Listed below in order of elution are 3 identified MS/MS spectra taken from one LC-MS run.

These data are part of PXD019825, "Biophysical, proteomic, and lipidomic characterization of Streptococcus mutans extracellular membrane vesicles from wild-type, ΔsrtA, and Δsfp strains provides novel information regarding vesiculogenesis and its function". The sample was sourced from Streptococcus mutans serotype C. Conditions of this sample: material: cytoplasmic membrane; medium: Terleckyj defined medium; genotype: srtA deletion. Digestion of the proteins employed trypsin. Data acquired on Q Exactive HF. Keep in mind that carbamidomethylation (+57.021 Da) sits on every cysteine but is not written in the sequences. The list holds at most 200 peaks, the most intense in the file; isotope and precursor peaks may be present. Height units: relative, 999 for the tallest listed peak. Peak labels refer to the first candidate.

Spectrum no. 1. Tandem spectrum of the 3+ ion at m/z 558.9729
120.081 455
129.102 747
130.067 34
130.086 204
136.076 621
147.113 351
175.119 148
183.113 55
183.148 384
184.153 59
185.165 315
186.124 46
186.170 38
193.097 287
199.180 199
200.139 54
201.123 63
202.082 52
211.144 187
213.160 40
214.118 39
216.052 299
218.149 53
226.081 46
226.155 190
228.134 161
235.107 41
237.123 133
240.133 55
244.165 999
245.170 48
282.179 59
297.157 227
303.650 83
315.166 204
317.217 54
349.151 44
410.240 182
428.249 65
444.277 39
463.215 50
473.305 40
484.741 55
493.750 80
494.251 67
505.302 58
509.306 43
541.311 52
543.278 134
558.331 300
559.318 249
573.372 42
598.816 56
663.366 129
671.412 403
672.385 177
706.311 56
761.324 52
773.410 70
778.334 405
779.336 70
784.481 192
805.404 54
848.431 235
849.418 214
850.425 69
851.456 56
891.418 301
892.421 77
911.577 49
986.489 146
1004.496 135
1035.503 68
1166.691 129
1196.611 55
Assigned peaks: 147.113 y1; 244.165 y2; 444.277 y4; 671.412 y6; 784.481 y7; 349.151 b3; 778.334 b7; 891.418 b8; 1004.496 b9; 129.102 y1-H2O; 130.086 y1-NH3; 226.155 y2-H2O; 505.302 y9-NH3++; 986.489 b9-H2O; 493.750 b9-H2O++; 193.097 a2; 183.113 internal SI-H2O; 183.148 internal IP-CO; 186.124 internal KG; 200.139 internal IN-CO; 201.123 internal SI; 202.082 internal NS; 211.144 internal IP; 228.134 internal IN; 297.157 internal INS-H2O; 315.166 internal INS; 428.249 internal LINS; 136.076 Y immonium; 184.153 internal IP-CO iso1; 245.170 y2 iso1; 494.251 b9-H2O++ iso1; 779.336 b7 iso1; 892.421 b8 iso1
Potential peptides:
1) GYQKGDEILINSIPK (confidence 0.99)

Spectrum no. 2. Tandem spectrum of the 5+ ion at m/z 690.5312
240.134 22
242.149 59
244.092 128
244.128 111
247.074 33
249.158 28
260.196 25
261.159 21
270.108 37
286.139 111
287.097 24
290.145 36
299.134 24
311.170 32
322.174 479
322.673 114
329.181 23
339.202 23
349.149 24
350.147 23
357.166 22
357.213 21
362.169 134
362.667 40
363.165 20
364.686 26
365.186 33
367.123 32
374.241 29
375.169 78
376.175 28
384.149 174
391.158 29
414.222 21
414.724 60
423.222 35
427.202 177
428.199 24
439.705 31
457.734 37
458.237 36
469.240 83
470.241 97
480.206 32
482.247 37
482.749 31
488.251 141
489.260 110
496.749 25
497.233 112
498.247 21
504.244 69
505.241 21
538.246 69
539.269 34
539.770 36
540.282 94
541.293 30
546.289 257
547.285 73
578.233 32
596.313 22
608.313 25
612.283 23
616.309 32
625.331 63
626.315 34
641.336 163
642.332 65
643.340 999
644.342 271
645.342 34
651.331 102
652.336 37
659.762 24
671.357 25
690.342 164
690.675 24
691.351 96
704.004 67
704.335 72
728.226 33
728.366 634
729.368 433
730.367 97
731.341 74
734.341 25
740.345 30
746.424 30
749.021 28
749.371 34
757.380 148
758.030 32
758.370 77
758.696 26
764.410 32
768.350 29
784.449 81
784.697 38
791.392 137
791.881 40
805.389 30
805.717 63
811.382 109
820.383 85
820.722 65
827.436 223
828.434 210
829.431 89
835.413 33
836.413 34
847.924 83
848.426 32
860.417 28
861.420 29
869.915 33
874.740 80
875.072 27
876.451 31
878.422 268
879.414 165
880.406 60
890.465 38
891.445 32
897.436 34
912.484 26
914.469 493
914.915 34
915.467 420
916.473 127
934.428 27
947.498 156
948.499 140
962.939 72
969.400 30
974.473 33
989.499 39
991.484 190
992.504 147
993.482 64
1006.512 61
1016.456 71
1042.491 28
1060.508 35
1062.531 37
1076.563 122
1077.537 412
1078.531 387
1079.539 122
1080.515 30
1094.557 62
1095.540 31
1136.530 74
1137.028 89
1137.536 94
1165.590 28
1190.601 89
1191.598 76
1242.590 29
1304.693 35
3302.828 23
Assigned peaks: 260.196 y2; 374.241 y3; 546.289 y5; 643.340 y6; 322.174 y6++; 757.380 y7; 991.484 y9; 242.149 b3; 329.181 b4; 784.449 b8; 1076.563 b10; 1136.530 b20++; 758.030 b20+++; 357.213 y3-NH3; 625.331 y6-H2O; 626.315 y6-NH3; 740.345 y7-NH3; 811.382 y8-NH3; 974.473 y9-NH3; 1016.456 y17-NH3++; 311.170 b4-H2O; 270.108 internal PGD; 287.097 internal GDN; 349.149 internal YAN; 384.149 internal NPGD; 497.233 internal PGDNI; 322.673 y6++ iso1; 644.342 y6 iso1; 645.342 y6 iso2; 758.370 b20+++ iso1; 1137.028 b20++ iso1; 1137.536 b20++ iso2
Potential peptides:
1) AGISVDKLYELNPEHM(ox)THGYWYANPGDNIK (confidence 0.90)
Probable co-eluting peptide: MDKIGADFLYSVSTLHDR (3+, m/z 690.01): 247.074 b2; 290.145 y2; 375.169 b3; 427.202 y3; 488.251 b4; 616.309 b6; 641.336 y5; 728.366 y6; 731.341 b7; 827.436 y7; 914.469 y8; 1077.537 y9

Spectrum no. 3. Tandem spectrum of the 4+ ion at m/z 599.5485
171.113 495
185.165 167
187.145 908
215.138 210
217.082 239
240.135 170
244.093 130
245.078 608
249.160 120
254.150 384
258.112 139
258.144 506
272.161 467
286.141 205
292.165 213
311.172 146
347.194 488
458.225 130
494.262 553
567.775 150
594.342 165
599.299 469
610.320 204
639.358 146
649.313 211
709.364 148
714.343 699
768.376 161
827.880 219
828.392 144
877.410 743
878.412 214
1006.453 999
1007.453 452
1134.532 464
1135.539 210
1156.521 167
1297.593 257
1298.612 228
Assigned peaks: 347.194 y3; 494.262 y4; 714.343 y6; 877.410 y7; 1006.453 y8; 1134.532 y9; 567.775 y9++; 1297.593 y10; 649.313 y10++; 827.880 y13++; 171.113 b2; 272.161 b3; 258.144 y2-H2O; 254.150 b3-H2O; 610.320 b7-H2O; 187.145 internal LT-CO; 215.138 internal LT; 217.082 internal DE-CO; 244.093 internal ADG; 245.078 internal DE; 286.141 internal DGI; 292.165 internal YK; 878.412 y7 iso1; 1007.453 y8 iso1; 1135.539 y9 iso1
Potential peptides:
1) GLTLADGIDEIYKEYGYFAEK (confidence 0.99)